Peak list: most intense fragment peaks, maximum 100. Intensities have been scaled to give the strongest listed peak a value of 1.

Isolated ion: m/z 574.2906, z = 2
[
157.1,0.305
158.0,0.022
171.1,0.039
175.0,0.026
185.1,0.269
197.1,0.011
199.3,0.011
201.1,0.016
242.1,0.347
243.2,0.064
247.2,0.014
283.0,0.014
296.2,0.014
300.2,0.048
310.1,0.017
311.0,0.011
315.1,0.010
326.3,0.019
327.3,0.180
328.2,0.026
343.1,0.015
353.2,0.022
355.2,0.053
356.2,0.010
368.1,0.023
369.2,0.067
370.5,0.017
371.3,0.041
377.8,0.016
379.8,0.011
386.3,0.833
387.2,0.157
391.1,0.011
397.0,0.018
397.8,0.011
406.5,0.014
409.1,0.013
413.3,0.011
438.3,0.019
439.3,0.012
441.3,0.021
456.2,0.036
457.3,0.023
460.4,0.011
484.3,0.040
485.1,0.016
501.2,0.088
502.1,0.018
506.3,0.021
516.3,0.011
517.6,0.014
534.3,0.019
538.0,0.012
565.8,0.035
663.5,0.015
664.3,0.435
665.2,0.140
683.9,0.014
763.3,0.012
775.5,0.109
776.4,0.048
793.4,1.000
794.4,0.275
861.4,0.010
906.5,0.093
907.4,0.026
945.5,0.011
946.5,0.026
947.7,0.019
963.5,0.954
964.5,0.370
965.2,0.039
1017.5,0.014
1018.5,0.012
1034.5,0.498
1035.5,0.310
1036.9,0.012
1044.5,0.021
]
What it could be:
1. IAGIEYDPNR, probability 99%
Mods: none; Elemental formula: C50H78N14O17; Error: -0.3 ppm; Bond coverage: 8 of 9; Observed mass: 1146.567 Da; Stretches of unproven order: P8-N9
Annotation: 793.4 -> y6+, 963.5 -> y8+, 386.3 -> y3+, 1034.5 -> y9+, 664.3 -> y5+, 964.5 -> y8+ isotope, 242.1 -> b3+, 1035.5 -> y9+ isotope, 157.1 -> a2+ or y1-H2O+, 794.4 -> y6+ isotope, 185.1 -> b2+, 327.3 -> a4+, 387.2 -> y3+ isotope, 665.2 -> y5+ isotope, 775.5 -> y6-H2O+, 906.5 -> y7+, 501.2 -> y4+, 369.2 -> y3-NH3+, 355.2 -> b4+, 484.3 -> b5+, 456.2 -> a5+, 175.0 -> y1+, 907.4 -> y7+ isotope, 946.5 -> y8-NH3+, 502.1 -> y4+ isotope, 485.1 -> b5+ isotope, 356.2 -> b4+ isotope

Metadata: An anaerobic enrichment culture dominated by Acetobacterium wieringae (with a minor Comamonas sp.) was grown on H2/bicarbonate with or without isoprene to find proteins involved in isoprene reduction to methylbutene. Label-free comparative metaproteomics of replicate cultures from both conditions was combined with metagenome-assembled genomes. The sample: organism: enrichment culture (Acetobacterium wieringae and Comamonas sp.); material: cells; medium: H2/bicarbonate minimal medium; treatment: no isoprene; time: 10 days. The protein sample was treated with trypsin for digestion. Peptides were fragmented with HCD and the spectra were recorded on Orbitrap Fusion Lumos. Expect fragment mass errors of up to 0.5 m/z.